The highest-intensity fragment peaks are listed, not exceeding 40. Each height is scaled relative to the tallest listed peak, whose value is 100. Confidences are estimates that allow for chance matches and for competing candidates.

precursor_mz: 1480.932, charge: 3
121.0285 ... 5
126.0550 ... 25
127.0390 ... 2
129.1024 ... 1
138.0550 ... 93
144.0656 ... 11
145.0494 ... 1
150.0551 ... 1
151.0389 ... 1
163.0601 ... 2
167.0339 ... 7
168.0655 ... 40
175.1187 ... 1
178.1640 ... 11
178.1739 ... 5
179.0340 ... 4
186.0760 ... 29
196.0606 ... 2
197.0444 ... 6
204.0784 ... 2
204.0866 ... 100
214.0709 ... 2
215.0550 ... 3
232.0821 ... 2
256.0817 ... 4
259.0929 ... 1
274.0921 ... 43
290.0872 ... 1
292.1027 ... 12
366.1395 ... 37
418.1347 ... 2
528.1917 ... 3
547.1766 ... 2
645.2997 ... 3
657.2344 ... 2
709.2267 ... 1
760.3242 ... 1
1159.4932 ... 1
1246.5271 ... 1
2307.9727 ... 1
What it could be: no confident match
Precursor neutral mass: 4439.774 Da

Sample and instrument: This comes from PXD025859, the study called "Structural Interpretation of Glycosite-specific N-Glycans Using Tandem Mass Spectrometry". enzyme=trypsin. The instrument was Orbitrap Fusion Lumos, and the fragmentation method was HCD.